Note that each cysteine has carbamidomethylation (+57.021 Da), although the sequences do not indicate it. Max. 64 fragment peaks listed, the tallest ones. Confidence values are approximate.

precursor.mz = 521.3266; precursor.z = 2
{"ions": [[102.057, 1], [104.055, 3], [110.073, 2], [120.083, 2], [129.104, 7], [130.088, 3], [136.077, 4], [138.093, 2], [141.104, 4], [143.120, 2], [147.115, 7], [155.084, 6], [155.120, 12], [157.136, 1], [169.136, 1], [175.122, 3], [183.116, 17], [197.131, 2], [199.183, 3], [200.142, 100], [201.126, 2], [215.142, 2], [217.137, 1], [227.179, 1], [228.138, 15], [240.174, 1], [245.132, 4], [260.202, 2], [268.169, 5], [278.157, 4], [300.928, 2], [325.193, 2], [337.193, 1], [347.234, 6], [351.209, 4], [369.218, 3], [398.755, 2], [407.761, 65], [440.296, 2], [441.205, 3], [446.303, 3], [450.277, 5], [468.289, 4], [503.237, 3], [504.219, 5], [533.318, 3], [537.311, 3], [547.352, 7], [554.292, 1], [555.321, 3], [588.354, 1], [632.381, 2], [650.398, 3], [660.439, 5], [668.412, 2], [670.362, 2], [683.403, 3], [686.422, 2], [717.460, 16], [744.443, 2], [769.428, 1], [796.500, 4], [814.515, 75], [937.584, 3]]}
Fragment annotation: [(147.12, "y1"), (260.20, "y2"), (347.23, "y3"), (446.30, "y4"), (547.35, "y5"), (660.44, "y6"), (717.46, "y7"), (814.52, "y8"), (407.76, "y8++"), (228.14, "b2"), (325.19, "b3"), (129.10, "y1-H2O"), (130.09, "y1-NH3"), (796.50, "y8-H2O"), (398.76, "y8-H2O++"), (200.14, "a2"), (155.08, "internal PG"), (183.12, "internal TV-H2O"), (197.13, "internal LT-H2O"), (201.13, "internal TV"), (215.14, "internal LT"), (268.17, "internal LPG"), (369.22, "internal PGLT"), (468.29, "internal PGLTV"), (555.32, "internal PGLTVS")]
Best match: NLPGLTVSLK, 0.99
Mods: none
Calculated monoisotopic mass: 1040.6230 Da
Cleavages seen: 8 of 9
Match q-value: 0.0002
Protein's organism: Brochothrix thermosphacta

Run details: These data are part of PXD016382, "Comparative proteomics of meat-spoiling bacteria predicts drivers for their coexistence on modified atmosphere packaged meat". Experimental condition: material: bacterial cells; medium: meat simulation medium; time: exponential growth phase. Enzyme: trypsin. MS/MS on Q Exactive HF-X, fragmentation by HCD.